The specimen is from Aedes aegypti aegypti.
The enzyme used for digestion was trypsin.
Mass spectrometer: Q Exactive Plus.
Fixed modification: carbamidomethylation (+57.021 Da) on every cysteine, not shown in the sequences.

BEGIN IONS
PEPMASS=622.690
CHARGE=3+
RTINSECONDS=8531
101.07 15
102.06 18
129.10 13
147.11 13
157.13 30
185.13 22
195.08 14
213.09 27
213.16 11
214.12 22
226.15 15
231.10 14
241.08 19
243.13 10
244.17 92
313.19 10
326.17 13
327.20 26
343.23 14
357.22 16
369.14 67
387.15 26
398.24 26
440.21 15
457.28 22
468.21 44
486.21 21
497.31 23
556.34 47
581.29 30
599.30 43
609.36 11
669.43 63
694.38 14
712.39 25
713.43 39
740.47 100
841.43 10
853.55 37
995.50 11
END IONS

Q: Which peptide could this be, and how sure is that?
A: EEQVLIETAIAIVNVPK (99%)

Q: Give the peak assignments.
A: 101.07 = Q immonium, 102.06 = a1, 129.10 = y1-H2O, 147.11 = y1, 157.13 = int(AI-CO), 185.13 = int(AI), 213.16 = int(VL), 214.12 = int(VN), 226.15 = y2-H2O, 231.10 = a2, 241.08 = b2-H2O, 243.13 = int(IE), 244.17 = y2, 313.19 = int(VNV), 327.20 = int(IVN), 343.23 = y3, 369.14 = b3-H2O, 387.15 = b3, 398.24 = int(AIVN), 457.28 = y4, 468.21 = b4-H2O, 486.21 = b4, 556.34 = y5, 581.29 = b5-H2O, 599.30 = b5, 669.43 = y6, 694.38 = b6-H2O, 712.39 = b6, 740.47 = y7, 841.43 = b7, 853.55 = y8, 995.50 = b9-H2O